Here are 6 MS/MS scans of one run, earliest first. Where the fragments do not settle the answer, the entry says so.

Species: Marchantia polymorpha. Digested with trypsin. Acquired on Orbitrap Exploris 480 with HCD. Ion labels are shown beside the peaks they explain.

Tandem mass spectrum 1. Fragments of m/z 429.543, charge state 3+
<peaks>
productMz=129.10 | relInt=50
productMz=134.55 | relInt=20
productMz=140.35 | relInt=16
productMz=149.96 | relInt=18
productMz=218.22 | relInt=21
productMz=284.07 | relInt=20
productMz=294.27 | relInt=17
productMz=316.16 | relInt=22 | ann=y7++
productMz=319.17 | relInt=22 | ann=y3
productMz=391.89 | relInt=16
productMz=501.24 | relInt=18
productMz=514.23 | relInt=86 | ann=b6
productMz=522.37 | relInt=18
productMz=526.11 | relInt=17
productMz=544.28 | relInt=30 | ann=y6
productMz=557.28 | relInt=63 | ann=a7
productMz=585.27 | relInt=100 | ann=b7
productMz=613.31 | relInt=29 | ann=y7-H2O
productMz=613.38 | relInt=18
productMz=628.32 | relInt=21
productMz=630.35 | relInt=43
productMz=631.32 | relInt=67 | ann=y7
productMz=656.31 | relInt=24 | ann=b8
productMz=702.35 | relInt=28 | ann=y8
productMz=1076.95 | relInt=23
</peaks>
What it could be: {"RGEGGGAASAT(-h2o)AGSR": 0.30}

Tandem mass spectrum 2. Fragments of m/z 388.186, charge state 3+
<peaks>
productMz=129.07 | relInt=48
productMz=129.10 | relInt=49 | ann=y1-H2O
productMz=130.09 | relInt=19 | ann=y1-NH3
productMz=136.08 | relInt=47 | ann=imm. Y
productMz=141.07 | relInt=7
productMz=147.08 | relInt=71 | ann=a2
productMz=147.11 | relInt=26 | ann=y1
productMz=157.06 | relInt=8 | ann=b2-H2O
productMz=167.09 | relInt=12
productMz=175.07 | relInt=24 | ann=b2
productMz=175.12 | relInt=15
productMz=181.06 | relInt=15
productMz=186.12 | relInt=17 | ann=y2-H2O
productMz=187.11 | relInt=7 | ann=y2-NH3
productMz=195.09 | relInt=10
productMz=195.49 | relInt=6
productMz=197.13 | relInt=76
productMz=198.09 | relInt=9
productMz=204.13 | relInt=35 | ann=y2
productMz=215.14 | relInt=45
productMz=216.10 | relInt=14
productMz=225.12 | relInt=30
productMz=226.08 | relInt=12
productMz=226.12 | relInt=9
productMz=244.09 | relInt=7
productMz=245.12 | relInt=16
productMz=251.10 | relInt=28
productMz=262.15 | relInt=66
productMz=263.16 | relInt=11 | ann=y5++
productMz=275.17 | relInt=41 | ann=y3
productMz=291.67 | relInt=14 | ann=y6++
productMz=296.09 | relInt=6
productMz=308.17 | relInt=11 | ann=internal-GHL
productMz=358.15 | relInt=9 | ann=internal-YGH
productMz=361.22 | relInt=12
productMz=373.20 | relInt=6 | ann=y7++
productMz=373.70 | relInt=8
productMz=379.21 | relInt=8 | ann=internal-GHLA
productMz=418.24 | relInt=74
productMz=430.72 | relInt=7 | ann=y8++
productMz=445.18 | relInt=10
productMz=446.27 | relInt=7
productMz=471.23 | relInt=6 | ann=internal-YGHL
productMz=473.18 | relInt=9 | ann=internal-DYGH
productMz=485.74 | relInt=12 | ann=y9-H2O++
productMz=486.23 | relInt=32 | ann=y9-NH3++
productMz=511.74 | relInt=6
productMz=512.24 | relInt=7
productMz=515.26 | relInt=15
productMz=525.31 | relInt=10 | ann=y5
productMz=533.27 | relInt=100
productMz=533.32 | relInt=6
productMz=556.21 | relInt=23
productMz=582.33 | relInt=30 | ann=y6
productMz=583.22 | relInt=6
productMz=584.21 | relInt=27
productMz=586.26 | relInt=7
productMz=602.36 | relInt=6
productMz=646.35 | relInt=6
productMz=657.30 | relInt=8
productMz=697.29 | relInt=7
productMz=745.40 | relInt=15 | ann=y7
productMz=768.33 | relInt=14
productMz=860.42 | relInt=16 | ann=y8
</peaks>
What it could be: {"SSQDYGHLAGK": 0.99}

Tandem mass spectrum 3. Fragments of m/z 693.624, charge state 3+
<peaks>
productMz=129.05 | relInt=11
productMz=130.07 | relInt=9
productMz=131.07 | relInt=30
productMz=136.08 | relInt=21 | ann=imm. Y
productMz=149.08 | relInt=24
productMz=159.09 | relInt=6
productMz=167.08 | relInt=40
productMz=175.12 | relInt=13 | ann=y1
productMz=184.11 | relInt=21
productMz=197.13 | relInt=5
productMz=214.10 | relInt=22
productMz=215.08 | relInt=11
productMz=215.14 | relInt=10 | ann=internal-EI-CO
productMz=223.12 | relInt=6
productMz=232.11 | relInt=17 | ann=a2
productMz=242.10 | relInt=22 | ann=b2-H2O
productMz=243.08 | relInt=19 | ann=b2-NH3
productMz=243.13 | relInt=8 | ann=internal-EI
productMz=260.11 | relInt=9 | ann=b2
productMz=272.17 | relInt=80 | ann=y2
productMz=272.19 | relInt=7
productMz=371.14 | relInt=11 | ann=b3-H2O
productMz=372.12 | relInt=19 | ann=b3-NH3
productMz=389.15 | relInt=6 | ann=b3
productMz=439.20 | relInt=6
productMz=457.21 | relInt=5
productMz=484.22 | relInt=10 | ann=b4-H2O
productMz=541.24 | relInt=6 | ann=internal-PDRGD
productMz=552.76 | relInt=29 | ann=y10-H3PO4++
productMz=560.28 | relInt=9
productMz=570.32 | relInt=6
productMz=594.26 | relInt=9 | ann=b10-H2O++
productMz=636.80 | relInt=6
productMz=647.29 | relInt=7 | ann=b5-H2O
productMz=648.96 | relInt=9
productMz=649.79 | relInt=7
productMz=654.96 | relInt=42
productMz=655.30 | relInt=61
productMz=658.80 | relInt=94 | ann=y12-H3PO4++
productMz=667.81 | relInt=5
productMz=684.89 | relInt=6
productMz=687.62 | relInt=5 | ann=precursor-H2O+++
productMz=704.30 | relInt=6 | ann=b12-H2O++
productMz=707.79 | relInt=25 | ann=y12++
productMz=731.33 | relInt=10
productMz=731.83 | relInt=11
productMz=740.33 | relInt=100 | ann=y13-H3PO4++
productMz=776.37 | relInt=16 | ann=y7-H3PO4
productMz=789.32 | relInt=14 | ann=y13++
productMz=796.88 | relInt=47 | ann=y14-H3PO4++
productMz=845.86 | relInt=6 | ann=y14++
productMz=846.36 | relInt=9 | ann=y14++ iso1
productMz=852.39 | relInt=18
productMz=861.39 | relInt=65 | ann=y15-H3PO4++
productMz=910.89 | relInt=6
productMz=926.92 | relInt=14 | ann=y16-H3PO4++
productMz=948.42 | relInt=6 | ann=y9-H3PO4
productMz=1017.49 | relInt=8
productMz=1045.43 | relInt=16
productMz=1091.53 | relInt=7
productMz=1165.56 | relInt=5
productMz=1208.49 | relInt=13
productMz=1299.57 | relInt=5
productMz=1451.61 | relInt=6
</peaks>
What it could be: {"QMEIYPDRGDGYSQS(ph)PR": 0.80, "QMEIYPDRGDGYS(ph)QSPR": 0.15}
Same sequence; the site is what is uncertain.

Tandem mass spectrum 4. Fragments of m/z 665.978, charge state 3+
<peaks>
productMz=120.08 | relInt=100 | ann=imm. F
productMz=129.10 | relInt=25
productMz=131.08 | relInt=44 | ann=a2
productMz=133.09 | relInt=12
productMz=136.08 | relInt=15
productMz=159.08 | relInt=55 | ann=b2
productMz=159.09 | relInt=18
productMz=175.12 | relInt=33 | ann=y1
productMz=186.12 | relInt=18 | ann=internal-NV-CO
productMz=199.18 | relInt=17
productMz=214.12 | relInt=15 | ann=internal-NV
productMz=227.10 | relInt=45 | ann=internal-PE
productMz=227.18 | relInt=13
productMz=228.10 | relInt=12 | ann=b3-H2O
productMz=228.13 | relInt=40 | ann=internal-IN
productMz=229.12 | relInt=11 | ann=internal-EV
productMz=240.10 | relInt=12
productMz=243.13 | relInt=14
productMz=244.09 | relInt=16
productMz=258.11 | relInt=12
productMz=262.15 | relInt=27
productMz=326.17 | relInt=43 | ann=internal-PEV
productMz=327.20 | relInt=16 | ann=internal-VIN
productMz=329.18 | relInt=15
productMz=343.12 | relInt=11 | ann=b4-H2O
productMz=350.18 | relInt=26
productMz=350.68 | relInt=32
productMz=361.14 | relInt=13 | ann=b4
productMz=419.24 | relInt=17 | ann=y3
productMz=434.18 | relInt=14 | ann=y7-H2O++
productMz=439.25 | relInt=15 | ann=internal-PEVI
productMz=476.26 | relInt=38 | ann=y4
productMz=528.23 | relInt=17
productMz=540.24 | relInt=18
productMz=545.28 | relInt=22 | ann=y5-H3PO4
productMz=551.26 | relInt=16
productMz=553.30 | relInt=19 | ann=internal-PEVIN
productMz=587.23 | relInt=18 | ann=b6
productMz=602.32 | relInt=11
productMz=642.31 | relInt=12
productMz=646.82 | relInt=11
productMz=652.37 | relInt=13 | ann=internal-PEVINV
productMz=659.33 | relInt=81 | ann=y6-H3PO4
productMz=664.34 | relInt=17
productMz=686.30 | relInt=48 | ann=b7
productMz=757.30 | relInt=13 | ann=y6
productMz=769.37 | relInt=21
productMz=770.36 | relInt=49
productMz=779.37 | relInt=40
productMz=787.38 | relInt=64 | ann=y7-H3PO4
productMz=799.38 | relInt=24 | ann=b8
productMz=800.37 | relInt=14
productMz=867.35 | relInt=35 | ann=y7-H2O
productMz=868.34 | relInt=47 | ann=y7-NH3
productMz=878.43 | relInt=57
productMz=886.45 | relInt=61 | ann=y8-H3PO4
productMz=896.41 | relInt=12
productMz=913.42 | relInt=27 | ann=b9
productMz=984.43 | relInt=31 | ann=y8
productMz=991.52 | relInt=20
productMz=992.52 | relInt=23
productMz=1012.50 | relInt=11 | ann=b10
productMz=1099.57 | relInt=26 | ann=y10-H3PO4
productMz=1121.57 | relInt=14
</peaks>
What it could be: {"ASSDPEVINVVQNS(ph)GPFR": 0.99}

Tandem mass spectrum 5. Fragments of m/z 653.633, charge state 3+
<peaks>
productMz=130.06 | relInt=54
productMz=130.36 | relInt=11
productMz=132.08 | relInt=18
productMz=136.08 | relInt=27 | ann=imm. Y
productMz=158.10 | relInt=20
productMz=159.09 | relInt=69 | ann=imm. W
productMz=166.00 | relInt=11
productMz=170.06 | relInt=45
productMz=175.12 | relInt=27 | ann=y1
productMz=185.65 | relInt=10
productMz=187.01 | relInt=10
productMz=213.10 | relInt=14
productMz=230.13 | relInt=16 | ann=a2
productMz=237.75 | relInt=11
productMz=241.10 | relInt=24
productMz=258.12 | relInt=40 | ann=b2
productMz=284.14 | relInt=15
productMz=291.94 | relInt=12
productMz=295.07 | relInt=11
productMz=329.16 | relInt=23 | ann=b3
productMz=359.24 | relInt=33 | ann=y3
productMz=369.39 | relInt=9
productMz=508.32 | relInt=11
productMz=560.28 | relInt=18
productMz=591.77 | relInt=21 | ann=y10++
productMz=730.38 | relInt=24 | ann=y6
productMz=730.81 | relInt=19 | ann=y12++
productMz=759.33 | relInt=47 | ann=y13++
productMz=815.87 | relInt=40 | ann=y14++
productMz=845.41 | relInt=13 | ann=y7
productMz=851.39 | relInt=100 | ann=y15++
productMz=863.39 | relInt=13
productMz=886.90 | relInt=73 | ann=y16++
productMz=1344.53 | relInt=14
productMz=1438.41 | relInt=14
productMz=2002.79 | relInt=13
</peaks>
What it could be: {"WAALGYDISDDQQDIAR, carrying a sodium ion in place of a proton (+21.982 Da) at an undetermined site": 0.90}

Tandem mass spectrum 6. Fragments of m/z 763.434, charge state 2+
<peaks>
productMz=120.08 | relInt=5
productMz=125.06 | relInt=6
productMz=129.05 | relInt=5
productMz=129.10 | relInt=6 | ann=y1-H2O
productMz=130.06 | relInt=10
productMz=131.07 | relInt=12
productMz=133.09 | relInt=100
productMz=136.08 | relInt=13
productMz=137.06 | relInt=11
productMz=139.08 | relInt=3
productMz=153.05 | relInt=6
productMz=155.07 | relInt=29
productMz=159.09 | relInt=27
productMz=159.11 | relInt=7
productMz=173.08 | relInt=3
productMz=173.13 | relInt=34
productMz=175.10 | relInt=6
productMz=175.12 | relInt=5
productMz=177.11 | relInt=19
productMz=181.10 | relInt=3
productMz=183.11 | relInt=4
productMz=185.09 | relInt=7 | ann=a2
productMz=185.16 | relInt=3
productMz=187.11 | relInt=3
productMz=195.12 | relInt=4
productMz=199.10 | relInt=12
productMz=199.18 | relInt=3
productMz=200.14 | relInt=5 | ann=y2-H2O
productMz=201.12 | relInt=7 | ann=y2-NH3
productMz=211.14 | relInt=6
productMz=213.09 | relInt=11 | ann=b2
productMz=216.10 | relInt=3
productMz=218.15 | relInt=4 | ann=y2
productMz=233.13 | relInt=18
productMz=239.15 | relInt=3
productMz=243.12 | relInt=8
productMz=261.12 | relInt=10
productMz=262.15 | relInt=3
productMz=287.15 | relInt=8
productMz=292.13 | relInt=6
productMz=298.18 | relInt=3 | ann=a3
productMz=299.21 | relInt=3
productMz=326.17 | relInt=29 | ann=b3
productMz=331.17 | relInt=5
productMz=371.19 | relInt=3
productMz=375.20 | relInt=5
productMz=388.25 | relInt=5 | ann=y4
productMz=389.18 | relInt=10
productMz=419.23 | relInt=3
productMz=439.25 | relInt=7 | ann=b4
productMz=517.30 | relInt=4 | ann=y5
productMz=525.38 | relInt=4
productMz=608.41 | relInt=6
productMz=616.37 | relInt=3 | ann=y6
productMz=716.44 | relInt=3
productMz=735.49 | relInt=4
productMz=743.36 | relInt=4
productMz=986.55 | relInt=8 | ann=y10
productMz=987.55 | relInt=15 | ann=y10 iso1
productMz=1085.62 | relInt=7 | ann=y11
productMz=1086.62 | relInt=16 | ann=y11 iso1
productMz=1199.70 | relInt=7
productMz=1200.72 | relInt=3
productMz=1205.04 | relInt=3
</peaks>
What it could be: {"DPIIVGVDVVEGIAK picked at isotope +2": 0.90}